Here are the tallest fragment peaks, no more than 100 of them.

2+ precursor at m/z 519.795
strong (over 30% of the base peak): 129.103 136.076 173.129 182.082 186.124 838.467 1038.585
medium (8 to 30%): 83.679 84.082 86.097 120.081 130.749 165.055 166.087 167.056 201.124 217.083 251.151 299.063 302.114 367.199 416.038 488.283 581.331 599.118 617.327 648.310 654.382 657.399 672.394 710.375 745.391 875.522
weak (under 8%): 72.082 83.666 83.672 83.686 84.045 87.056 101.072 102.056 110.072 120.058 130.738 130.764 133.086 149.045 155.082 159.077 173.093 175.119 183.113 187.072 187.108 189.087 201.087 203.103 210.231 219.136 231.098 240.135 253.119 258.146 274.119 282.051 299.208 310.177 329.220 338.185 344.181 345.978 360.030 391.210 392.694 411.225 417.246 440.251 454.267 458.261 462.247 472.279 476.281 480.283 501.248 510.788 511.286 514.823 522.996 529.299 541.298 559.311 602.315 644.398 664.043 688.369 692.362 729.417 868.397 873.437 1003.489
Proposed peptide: SLKETIGKY
Assignment confidence: 0.99
Modified residues: none | Molecular formula: C47H79N11O15 | Matched intensity: 47% | Backbone bonds with an ion: 8 of 8 | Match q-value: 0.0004 | Measured neutral mass: 1037.575 Da
Ion assignments: [(84.045, "imm. E-H2O"), (84.082, "imm. K-NH3"), (86.097, "imm. L/I"), (102.056, "imm. E"), (136.076, "imm. Y"), (173.129, "a2+"), (182.082, "y1+"), (183.113, "b2-H2O+"), (201.124, "b2+"), (299.208, "int(IGK)"), (310.177, "y2+"), (329.220, "b3+"), (344.181, "int(ETI)"), (367.199, "y3+"), (411.225, "y7-NH3++"), (440.251, "b4-H2O+"), (458.261, "b4+"), (472.279, "int(LKET)"), (476.281, "y8++"), (480.283, "y4+"), (510.788, "precursor-H2O++"), (511.286, "precursor-NH3++"), (541.298, "b5-H2O+"), (559.311, "b5+"), (581.331, "y5+"), (644.398, "a6+"), (654.382, "b6-H2O+"), (672.394, "b6+"), (692.362, "y6-H2O+"), (710.375, "y6+"), (729.417, "b7+"), (838.467, "y7+"), (1038.585, "precursor+")]

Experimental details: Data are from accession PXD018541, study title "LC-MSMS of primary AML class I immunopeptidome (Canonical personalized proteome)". Sample: Homo sapiens. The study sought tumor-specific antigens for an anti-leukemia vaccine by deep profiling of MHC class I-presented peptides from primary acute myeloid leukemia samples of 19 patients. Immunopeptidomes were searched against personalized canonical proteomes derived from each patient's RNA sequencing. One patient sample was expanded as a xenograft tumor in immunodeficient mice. Sample conditions: material: xenograft tumor from NSG mouse; clinical group: acute myeloid leukemia; extract: MHC class I peptides. Undigested sample; no protease applied. What were the spectra measured on? Q Exactive HF.